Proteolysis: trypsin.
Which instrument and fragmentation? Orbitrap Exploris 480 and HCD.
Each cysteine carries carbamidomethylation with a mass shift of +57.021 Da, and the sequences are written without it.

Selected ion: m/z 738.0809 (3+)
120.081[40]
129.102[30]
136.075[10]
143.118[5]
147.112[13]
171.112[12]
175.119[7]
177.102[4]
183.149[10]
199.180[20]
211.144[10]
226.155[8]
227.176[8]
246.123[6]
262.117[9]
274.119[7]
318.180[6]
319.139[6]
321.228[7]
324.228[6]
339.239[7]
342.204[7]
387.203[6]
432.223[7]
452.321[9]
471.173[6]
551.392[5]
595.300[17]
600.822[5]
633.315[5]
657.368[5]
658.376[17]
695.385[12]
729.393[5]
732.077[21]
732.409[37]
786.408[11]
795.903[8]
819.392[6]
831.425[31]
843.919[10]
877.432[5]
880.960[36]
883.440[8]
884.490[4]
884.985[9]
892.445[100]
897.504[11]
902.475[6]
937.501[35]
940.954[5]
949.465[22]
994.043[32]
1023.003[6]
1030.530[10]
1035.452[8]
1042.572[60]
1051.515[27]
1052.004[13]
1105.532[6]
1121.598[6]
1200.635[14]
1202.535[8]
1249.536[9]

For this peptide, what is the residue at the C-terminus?
Arginine [R].

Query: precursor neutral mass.
M = (m/z − 1.00728) × 3 = 2211.221 Da.

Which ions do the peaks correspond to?
1042.572 (y18^2); 732.409 (precursor-NH3^3); 880.960 (y15^2); 937.501 (y16^2); 994.043 (y17^2); 831.425 (y14^2); 732.077 (precursor-H2O^3); 695.385 (y18^3); 136.075 (imm(Y)); 452.321 (b4); 795.903 (y13^2); 226.155 (b2); 175.119 (y1); 339.239 (b3); 321.228 (b3-H2O); 324.228 (internal PLL); 551.392 (b5)

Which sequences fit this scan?
KPLLVACDVYRPAAIEQLR, probability 0.99
Another precursor seems to contribute: IGFNPDEEIGLGAHKFDVEK (3+, m/z 739.04): 147.112 (y1); 171.112 (b2); 318.180 (b3); 432.223 (b4); 902.475 (y7); 1030.530 (y9); 1200.635 (y11)